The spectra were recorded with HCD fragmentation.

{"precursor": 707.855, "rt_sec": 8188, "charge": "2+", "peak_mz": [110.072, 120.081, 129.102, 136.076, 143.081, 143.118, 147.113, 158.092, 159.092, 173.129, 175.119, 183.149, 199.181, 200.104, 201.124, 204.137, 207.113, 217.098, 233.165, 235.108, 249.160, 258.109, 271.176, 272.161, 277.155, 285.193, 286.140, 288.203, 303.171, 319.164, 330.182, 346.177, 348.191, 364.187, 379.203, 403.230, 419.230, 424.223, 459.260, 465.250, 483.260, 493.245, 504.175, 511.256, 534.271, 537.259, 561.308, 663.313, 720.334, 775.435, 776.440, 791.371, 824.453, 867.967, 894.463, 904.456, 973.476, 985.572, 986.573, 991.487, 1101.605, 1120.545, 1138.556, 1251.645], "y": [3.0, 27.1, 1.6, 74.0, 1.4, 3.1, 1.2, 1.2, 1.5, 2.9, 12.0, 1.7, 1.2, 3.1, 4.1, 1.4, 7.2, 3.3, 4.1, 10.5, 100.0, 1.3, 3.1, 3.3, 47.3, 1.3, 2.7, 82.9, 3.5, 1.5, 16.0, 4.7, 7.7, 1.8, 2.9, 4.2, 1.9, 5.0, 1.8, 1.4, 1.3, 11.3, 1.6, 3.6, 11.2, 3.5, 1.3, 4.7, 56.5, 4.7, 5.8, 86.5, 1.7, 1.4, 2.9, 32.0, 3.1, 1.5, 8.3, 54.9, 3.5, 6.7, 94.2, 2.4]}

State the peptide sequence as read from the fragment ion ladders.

Since the precursor at m/z 707.855 has charge 2+, its neutral mass is 1413.695 Da.

From the C-terminus, the y series, with water plus one proton (19.018) as its origin:
y1 175.119: +156.101 = R
y2 288.203: +113.084 = L/I
y3 403.230: +115.027 = D
y4 534.271: +131.041 = M
y5 663.313: +129.042 = E
y6 720.334: +57.021 = G
y7 791.371: +71.037 = A
y8 904.456: +113.085 = L/I
y9 991.487: +87.031 = S
y10 1138.556: +147.069 = F
y11 1251.645: +113.089 = L/I
Gap from the last y ion to MH+: 163.06 = Y

b series, N-terminal end first, starting from the mass of a proton (1.007):
b2 277.155: +276.148 = a gap consistent with L/I + Y
b3 424.223: +147.068 = F
b4 511.256: +87.033 = S

Spectrum assigned to YIFSLAGEMDIR (calc. 1413.696 Da). Caveat: nothing in these steps tells L from I.

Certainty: very high
Ions assigned: imm F at 120.081, imm Y at 136.076, y1-NH3 at 158.092, internal SL-CO at 173.129, y1 at 175.119, internal SL at 201.124, internal FS-CO at 207.113, internal FS-H2O at 217.098, internal FS at 235.108, a2 at 249.160, internal AGE at 258.109, y2-NH3 at 271.176, internal SLA at 272.161, b2 at 277.155, y2 at 288.203, internal IFS-H2O at 330.182, internal IFS at 348.191, y3 at 403.230, internal FSLA at 419.230, b3 at 424.223, a4 at 483.260, b4-H2O at 493.245, b4 at 511.256, y4 at 534.271, y5 at 663.313, y6 at 720.334, y7 at 791.371, y8 at 904.456, y9-H2O at 973.476, y9 at 991.487, y10-H2O at 1120.545, y10 at 1138.556, y11 at 1251.645